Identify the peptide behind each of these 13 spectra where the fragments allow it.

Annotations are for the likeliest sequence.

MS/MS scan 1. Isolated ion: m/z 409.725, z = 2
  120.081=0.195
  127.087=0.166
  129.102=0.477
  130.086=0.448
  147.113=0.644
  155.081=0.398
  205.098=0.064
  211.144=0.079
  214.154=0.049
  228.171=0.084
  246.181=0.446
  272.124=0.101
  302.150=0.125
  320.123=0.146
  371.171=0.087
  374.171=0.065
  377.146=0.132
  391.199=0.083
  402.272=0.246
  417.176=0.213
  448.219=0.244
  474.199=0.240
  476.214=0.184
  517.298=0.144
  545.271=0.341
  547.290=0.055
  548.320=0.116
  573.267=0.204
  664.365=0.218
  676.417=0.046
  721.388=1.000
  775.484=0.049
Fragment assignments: 147.113 [y1], 246.181 [y2], 402.272 [y4], 517.298 [y5], 664.365 [y6], 721.388 [y7], 155.081 [b2], 302.150 [b3], 417.176 [b4], 474.199 [b5], 573.267 [b6], 129.102 [y1-H2O], 130.086 [y1-NH3], 228.171 [y2-H2O], 127.087 [a2], 545.271 [a6], 205.098 [int. GF], 272.124 [int. DGV], 320.123 [int. GFD], 377.146 [int. GFDG], 120.081 [immonium F]
Best match: PGFDGVVK [confident, 99%]
Protein match: Propionyl-CoA carboxylase alpha chain, mitochondrial (PCCA, P05165); Measured neutral mass: 817.435 Da

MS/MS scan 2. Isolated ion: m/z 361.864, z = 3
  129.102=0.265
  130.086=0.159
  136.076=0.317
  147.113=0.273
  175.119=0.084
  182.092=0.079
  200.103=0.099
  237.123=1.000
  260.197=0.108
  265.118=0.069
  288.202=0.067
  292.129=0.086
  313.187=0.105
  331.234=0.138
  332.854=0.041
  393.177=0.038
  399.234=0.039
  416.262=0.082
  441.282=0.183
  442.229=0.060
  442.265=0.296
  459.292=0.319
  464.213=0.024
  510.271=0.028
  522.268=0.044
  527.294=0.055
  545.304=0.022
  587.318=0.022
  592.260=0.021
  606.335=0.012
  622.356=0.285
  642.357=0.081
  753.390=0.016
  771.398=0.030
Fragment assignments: 175.119 [y1], 288.202 [y2], 416.262 [y3], 545.304 [y4], 642.357 [y5], 771.398 [y6], 332.854 [y8 3+], 313.187 [b3], 442.229 [b4], 399.234 [y3-NH3], 527.294 [y4-H2O], 753.390 [y6-H2O]
Best match: SPKEPEQLR [probable, 90%]
Measured neutral mass: 1082.570 Da

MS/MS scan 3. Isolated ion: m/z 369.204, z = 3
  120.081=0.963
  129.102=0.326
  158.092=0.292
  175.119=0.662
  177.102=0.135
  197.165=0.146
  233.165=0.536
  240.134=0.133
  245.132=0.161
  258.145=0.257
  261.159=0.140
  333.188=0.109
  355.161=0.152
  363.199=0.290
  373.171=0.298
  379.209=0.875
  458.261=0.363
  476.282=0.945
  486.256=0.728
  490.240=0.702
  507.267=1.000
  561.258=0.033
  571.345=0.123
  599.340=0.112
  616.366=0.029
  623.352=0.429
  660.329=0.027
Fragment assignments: 175.119 [y1], 379.209 [y3], 507.267 [y4], 258.145 [b2], 373.171 [b3], 486.256 [b4], 599.340 [b5], 158.092 [y1-NH3], 490.240 [y4-NH3], 240.134 [b2-H2O], 355.161 [b3-H2O], 458.261 [a4], 571.345 [a5], 363.199 [precursor-H2O 3+], 120.081 [immonium F]
Best match: KEDIIQGFR [confident, 99%]
Protein match: X-ray repair cross-complementing protein 5 (XRCC5, P13010); Measured neutral mass: 1104.590 Da

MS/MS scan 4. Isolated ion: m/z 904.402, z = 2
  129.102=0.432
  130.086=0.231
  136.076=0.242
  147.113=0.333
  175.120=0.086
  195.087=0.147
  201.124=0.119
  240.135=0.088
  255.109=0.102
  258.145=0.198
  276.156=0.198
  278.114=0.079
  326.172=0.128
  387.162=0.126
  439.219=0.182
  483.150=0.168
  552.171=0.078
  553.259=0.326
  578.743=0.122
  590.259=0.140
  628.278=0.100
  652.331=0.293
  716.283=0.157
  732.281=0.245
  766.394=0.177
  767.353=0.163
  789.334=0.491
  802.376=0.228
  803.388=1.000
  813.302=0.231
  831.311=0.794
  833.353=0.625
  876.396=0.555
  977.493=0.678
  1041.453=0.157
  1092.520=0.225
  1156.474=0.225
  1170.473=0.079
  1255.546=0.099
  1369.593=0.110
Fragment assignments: 147.113 [y1], 276.156 [y2], 439.219 [y3], 553.259 [y4], 652.331 [y5], 767.353 [y6], 977.493 [y8], 1092.520 [y9], 716.283 [b8], 831.311 [b9], 1041.453 [b11], 1156.474 [b12], 578.743 [b12 2+], 1255.546 [b13], 628.278 [b13 2+], 1369.593 [b14], 129.102 [y1-H2O], 130.086 [y1-NH3], 258.145 [y2-H2O], 483.150 [b6-H2O], 813.302 [b9-H2O], 278.114 [int. NY], 326.172 [int. DPI], 136.076 [immonium Y]
Best match: GGSD[-18.0106]DSSKDPIDVNYEK [unlikely, 25%]; or GGSDD[-18.0106]SSKDPIDVNYEK [unlikely, 20%]; or GGS[-18.0106]DDSSKDPIDVNYEK [unlikely, 20%]; or GGSDDS[-18.0106]SKDPIDVNYEK [unlikely, 20%]
The doubt is over which residue is modified.
Protein match: Poly [ADP-ribose] polymerase 1 (PARP1, P09874); Measured neutral mass: 1806.789 Da

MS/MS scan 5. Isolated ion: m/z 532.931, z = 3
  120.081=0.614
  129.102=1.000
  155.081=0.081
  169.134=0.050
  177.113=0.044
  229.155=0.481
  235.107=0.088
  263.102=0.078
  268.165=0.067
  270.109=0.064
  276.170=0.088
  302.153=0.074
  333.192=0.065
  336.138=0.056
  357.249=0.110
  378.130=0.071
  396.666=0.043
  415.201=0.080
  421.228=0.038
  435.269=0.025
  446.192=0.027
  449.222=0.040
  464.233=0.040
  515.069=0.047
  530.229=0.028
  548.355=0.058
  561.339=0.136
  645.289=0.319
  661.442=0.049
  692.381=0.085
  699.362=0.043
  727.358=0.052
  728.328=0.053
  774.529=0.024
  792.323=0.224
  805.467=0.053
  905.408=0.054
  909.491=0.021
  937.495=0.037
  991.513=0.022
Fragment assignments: 229.155 [y2], 357.249 [y3], 561.339 [y5], 692.381 [y6], 805.467 [y7], 263.102 [b2], 378.130 [b3], 645.289 [b6], 792.323 [b7], 905.408 [b8], 728.328 [b7-CH4SO], 235.107 [a2], 155.081 [int. PG], 268.165 [int. PGL], 270.109 [int. DPG], 276.170 [int. FK], 302.153 [int. LMG], 333.192 [int. GFK], 336.138 [int. MGF], 415.201 [int. PGLM[+15.9949]], 449.222 [int. LMGF], 464.233 [int. MGFK], 120.081 [immonium F]
Best match: FDDPGLM[+15.9949]LMGFKPL [confident, 98%]
Protein match: X-ray repair cross-complementing protein 6 (XRCC6, P12956); Measured neutral mass: 1595.771 Da

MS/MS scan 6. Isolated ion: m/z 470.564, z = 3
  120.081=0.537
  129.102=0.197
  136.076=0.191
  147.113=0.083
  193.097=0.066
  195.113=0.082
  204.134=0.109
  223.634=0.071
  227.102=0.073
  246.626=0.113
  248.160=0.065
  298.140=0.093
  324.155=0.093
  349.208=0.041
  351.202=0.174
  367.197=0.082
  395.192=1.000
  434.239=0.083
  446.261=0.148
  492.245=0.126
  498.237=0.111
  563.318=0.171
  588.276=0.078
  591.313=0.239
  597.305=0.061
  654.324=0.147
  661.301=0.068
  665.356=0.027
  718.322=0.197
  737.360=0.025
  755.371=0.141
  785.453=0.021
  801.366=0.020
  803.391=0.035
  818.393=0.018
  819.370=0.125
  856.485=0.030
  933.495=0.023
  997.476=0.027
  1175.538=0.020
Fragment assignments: 147.113 [y1], 204.134 [y2], 351.202 [y3], 498.237 [y4], 661.301 [y5], 718.322 [y6], 819.370 [y7], 195.113 [b2], 324.155 [b3], 395.192 [b4], 492.245 [b5], 591.313 [b6], 129.102 [y1-H2O], 434.239 [y4-CH4SO], 597.305 [y5-CH4SO], 654.324 [y6-CH4SO], 755.371 [y7-CH4SO], 801.366 [y7-H2O], 997.476 [y9-H2O], 367.197 [a4], 563.318 [a6], 227.102 [int. PE], 298.140 [int. PEA], 120.081 [immonium F], 136.076 [immonium Y]
Best match: PPEAPVTGYM[+15.9949]FGK [confident, 99%]
Protein match: Poly [ADP-ribose] polymerase 1 (PARP1, P09874); Measured neutral mass: 1408.670 Da

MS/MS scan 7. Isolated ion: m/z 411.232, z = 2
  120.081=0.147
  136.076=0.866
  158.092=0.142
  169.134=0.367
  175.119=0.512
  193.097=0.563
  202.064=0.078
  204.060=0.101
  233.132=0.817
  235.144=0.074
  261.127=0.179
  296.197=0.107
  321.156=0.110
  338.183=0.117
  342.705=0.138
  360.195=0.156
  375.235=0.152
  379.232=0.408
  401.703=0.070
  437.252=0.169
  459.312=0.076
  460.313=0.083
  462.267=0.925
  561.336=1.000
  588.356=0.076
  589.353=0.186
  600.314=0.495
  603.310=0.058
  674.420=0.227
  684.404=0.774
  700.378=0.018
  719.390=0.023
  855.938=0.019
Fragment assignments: 175.119 [y1], 375.235 [y3], 462.267 [y4], 561.336 [y5], 674.420 [y6], 261.127 [b2], 360.195 [b3], 158.092 [y1-NH3], 296.197 [b3-CH4SO], 233.132 [a2], 379.232 [precursor-CH4SO 2+]
Best match: M[+15.9949]LVSSLR [confident, 99%]
Protein match: Pyruvate carboxylase, mitochondrial (PC, P11498); Measured neutral mass: 820.449 Da

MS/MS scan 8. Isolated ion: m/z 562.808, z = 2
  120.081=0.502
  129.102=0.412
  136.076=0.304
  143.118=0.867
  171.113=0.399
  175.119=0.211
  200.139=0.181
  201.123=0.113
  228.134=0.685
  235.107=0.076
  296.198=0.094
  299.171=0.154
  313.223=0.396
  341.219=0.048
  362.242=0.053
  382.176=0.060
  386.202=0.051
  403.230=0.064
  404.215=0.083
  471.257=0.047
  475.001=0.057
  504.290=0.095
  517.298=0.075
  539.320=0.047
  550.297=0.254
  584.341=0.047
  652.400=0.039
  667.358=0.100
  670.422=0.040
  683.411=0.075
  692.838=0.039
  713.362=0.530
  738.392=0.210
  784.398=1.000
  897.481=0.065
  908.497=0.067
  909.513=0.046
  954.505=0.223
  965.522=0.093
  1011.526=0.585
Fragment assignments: 175.119 [y1], 403.230 [y3], 550.297 [y4], 713.362 [y5], 784.398 [y6], 897.481 [y7], 954.505 [y8], 1011.526 [y9], 171.113 [b2], 228.134 [b3], 341.219 [b4], 386.202 [y3-NH3], 143.118 [a2], 200.139 [a3], 313.223 [a4], 235.107 [int. AY], 299.171 [int. GGIA], 382.176 [int. AYF], 120.081 [immonium F], 136.076 [immonium Y]
Best match: LGGIAYFLS[+27.9949]R [probable, 90%]
Protein match: ATP-dependent DNA/RNA helicase DHX36 (DHX36, Q9H2U1); Measured neutral mass: 1123.601 Da

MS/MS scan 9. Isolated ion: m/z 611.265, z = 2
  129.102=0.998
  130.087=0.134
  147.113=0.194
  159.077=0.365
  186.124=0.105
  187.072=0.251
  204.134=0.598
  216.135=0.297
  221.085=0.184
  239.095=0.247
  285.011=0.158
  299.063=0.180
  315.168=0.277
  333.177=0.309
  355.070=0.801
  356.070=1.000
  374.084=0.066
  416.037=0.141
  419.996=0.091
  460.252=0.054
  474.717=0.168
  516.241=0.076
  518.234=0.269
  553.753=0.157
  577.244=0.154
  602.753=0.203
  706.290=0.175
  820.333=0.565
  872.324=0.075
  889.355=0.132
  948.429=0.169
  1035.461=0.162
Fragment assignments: 147.113 [y1], 204.134 [y2], 333.177 [y3], 577.244 [y5], 706.290 [y6], 820.333 [y7], 948.429 [y8], 474.717 [y8 2+], 1035.461 [y9], 518.234 [y9 2+], 553.753 [y10 2+], 187.072 [b2], 516.241 [b5], 889.355 [b8], 129.102 [y1-H2O], 130.087 [y1-NH3], 186.124 [y2-H2O], 315.168 [y3-H2O], 872.324 [b8-NH3], 159.077 [a2], 602.753 [precursor-NH3 2+], 216.135 [int. SK]
Best match: DASKNEEDEGK [confident, 99%]
Protein match: Isoform 2 of Heterogeneous nuclear ribonucleoprotein D0 (HNRNPD, Q14103-2); Measured neutral mass: 1220.515 Da

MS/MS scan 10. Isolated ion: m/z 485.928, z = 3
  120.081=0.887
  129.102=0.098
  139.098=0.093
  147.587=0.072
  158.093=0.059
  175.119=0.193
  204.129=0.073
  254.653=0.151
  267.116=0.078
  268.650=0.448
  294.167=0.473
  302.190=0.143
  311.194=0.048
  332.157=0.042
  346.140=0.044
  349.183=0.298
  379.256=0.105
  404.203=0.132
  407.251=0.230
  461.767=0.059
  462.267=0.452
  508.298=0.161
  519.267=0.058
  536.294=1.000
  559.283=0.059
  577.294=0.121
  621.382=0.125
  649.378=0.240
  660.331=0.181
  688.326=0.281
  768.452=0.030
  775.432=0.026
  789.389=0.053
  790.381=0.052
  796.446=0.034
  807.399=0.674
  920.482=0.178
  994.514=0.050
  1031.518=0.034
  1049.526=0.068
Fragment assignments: 175.119 [y1], 349.183 [y3], 462.267 [y4], 577.294 [y5], 660.331 [y6], 807.399 [y7], 404.203 [y7 2+], 920.482 [y8], 1049.526 [y9], 294.167 [b2], 147.587 [b2 2+], 407.251 [b3], 204.129 [b3 2+], 536.294 [b4], 268.650 [b4 2+], 649.378 [b5], 796.446 [b6], 994.514 [b8], 158.093 [y1-NH3], 332.157 [y3-NH3], 559.283 [y5-H2O], 789.389 [y7-H2O], 1031.518 [y9-H2O], 519.267 [b4-NH3], 379.256 [a3], 508.298 [a4], 621.382 [a5], 768.452 [a6], 346.140 [int. FT[-18.0106]D], 120.081 [immonium F]
Best match: RHIEIFT[-18.0106]DLSSR [likely, 75%]; or RHIEIFTD[-18.0106]LSSR [unlikely, 15%]
The doubt is over which residue is modified.
Protein match: X-ray repair cross-complementing protein 5 (XRCC5, P13010); Measured neutral mass: 1454.762 Da

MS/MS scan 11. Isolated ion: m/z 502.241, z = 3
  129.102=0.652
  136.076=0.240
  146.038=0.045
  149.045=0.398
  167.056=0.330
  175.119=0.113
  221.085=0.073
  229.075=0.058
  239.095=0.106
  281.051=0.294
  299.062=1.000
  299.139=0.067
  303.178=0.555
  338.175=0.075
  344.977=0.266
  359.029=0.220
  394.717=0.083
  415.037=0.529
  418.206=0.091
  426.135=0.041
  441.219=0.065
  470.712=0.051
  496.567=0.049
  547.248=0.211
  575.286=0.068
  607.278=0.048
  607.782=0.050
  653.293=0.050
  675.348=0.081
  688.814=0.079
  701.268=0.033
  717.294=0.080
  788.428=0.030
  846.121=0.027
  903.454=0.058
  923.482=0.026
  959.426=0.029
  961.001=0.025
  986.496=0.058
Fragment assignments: 175.119 [y1], 303.178 [y2], 418.206 [y3], 547.248 [y4], 675.348 [y5], 338.175 [y5 2+], 788.428 [y6], 394.717 [y6 2+], 903.454 [y7], 607.278 [y9 2+], 688.814 [y10 2+], 717.294 [b5], 986.496 [y8-CH4SO], 575.286 [y9-CH4SO 2+], 653.293 [b5-CH4SO], 496.567 [precursor-NH3 3+], 426.135 [int. YM[+15.9949]D], 136.076 [immonium Y], 607.782 [y9 2+ 13C]
Best match: KYYM[+15.9949]DLKEN[+0.9840]QR [confident, 99%]
Protein match: Transcriptional activator protein Pur-alpha (PURA, Q00577); Measured neutral mass: 1503.701 Da

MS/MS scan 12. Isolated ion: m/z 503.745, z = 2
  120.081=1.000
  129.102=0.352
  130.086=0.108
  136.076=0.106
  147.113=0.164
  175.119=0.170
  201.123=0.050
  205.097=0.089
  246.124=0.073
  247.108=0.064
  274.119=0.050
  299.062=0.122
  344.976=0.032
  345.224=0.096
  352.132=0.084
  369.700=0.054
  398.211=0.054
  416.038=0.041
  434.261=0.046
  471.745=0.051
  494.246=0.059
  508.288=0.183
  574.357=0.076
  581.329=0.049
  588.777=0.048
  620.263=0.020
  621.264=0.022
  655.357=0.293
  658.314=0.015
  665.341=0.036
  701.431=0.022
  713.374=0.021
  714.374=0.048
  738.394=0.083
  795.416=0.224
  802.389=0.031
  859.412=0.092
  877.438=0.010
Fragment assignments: 175.119 [y1], 345.224 [y3], 508.288 [y4], 655.357 [y5], 802.389 [y6], 859.412 [y7], 205.097 [b2], 352.132 [b3], 738.394 [y6-CH4SO], 795.416 [y7-CH4SO], 471.745 [precursor-CH4SO 2+], 120.081 [immonium F], 136.076 [immonium Y]
Best match: FGM[+15.9949]FYAVR [confident, 99%]
Protein match: Ribonuclease H1 (RNASEH1, O60930); Measured neutral mass: 1005.475 Da

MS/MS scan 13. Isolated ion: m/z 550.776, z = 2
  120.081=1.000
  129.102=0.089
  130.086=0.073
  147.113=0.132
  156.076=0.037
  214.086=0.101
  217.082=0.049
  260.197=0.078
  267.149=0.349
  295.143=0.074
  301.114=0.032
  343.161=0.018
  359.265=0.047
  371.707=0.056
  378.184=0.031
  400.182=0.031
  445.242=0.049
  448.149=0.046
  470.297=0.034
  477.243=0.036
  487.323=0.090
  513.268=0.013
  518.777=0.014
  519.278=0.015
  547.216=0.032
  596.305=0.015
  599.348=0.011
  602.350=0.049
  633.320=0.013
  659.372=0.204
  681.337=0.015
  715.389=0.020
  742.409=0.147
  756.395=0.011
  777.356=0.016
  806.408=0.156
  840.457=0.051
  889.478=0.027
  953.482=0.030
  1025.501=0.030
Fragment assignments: 147.113 [y1], 260.197 [y2], 359.265 [y3], 487.323 [y4], 602.350 [y5], 659.372 [y6], 806.408 [y7], 953.482 [y8], 477.243 [y8 2+], 295.143 [b2], 129.102 [y1-H2O], 130.086 [y1-NH3], 470.297 [y4-NH3], 742.409 [y7-CH4SO], 889.478 [y8-CH4SO], 445.242 [y8-CH4SO 2+], 378.184 [b3-CH4SO], 777.356 [b7-CH4SO], 267.149 [a2], 518.777 [precursor-CH4SO 2+], 301.114 [int. GN[+0.9840]Q], 343.161 [int. N[+0.9840]QV], 400.182 [int. GN[+0.9840]QV], 448.149 [int. M[+15.9949]GN[+0.9840]Q], 120.081 [immonium F], 519.278 [precursor-CH4SO 2+ 13C]
Best match: FFM[+15.9949]GN[+0.9840]QVLK [confident, 99%]
Protein match: X-ray repair cross-complementing protein 5 (XRCC5, P13010); Measured neutral mass: 1099.537 Da

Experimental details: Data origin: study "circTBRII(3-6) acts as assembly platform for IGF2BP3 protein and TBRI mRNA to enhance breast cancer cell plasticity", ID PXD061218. The sample originates from Homo sapiens. Sample details: strain: MDA-MB-231; material: cell lysate; extract: RNA pull-down with biotinylated antisense probe, on-bead tryptic digest. Digest: trypsin. Acquisition details: instrument Orbitrap Exploris 480, fragmentation HCD.